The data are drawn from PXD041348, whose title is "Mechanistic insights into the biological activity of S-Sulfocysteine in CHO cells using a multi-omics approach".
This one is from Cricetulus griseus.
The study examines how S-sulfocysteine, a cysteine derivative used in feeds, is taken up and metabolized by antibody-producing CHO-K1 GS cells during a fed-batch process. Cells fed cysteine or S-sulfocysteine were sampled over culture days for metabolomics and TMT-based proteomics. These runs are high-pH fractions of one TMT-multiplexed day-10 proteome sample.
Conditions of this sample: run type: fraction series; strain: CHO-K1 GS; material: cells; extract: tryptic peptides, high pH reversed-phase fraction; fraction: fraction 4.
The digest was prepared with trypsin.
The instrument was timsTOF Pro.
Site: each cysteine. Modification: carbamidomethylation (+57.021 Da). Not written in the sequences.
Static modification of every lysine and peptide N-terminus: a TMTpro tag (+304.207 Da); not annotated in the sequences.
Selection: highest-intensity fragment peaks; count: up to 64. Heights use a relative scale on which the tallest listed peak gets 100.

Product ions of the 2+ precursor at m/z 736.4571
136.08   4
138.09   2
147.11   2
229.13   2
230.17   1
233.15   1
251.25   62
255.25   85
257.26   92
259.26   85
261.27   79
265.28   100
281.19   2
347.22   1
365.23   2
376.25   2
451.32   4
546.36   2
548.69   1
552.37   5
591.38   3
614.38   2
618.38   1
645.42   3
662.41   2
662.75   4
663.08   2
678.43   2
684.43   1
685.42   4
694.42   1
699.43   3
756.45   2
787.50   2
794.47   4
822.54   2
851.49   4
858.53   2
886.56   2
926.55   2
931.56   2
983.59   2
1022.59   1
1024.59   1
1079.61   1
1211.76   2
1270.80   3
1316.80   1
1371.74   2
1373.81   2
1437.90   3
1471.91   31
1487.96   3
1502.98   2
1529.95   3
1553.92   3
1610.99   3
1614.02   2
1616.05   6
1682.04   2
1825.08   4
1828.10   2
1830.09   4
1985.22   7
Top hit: ALGVAAAYK
Confidence: 0.90
Mods: only the fixed ones
Molecular formula: C56[13C]14H116N12[15N]4O17
Calculated mass: 1470.9055 Da
Precursor error: -4.0 ppm
Bond coverage: 8 of 8
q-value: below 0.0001
Order not shown by the fragments: none
Labelled peaks: imm(Y) at 136.08, b1 at 376.25, y1 at 451.32, b3 at 546.36, y2 at 614.38, b4 at 645.42, y3 at 685.42, y4 at 756.45, b6 at 787.50, b7 at 858.53, y6 at 926.55, y7 at 983.59, precursor at 1471.91